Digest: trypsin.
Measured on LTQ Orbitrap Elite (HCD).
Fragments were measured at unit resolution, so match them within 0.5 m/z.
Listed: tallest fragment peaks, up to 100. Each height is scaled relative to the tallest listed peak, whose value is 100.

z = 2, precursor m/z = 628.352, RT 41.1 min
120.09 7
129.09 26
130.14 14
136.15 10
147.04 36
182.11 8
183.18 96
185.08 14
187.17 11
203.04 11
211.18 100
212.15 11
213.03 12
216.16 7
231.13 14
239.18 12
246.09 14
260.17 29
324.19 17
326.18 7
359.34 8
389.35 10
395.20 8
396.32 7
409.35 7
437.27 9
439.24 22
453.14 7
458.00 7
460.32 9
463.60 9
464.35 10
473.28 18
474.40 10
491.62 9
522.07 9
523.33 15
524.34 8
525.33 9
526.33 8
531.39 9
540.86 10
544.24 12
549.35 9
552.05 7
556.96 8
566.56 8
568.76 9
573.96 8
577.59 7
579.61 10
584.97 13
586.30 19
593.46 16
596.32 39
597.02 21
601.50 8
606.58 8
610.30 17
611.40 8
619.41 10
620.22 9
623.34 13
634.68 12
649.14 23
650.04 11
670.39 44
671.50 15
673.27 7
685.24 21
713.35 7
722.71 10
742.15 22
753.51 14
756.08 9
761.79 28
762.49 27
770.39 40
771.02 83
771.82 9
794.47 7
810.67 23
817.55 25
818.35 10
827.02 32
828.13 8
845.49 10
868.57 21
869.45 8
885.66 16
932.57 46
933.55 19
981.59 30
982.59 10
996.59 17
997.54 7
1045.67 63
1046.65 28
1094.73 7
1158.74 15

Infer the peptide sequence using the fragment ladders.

With m/z 628.352 and charge 2+, the precursor has a neutral mass of 1254.689 Da.

With water plus a proton (19.018) as the starting point, the y ladder from the C-terminus reads:
y1 147.04: +128.02 = K/Q
y2 260.17: +113.13 = L/I
y3 389.35: +129.18 = E
y4 460.32: +70.97 = A
y6 670.39: +210.07 = a gap that may be L/I + P (this step gives no order)
y7 817.55: +147.16 = perhaps F, or M(+15.99)
y8 932.57: +115.02 = D
y9 1045.67: +113.10 = L/I
y10 1158.74: +113.07 = L/I
Between the last y ion and the whole peptide (MH+): 96.96 = P

Stepping through the b ions from the N-terminus, beginning from a proton (1.007):
b2 211.18: +210.17 = a gap that may be L/I + P (this step gives no order)
b3 324.19: +113.01 = L/I
b4 439.24: +115.05 = D
b5 586.30: +147.06 = perhaps F, or M(+15.99)
b ion 996.59: +410.29 = an open gap
From: last b ion; to: whole peptide (MH+ - H2O); difference: 241.10 = a gap that may be K/Q + L/I (this step gives no order)

Reading, N- to C-terminus: PLLD(147.06 Da)(210.07 Da)AEL(K/Q) (unresolved stretches are given as masses). Leu and Ile weigh the same, so both are written L.

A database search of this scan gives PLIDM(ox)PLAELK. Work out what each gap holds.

Gap 147.06 -> M(ox) (147.035)
Gap 210.07 -> PL (210.137)
The peptide's calculated mass is 1254.689 Da.

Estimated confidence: firm, 99%
Annotation: {"147.04": "y1", "260.17": "y2", "389.35": "y3", "460.32": "y4", "670.39": "y6", "817.55": "y7", "409.35": "y7²⁺", "932.57": "y8", "1045.67": "y9", "523.33": "y9²⁺", "1158.74": "y10", "211.18": "b2", "324.19": "b3", "439.24": "b4", "586.30": "b5", "996.59": "b9", "129.09": "y1-H2O", "183.18": "a2", "619.41": "precursor-H2O²⁺", "671.50": "y6 iso1", "818.35": "y7 iso1", "933.55": "y8 iso1", "997.54": "b9 iso1", "1046.65": "y9 iso1"}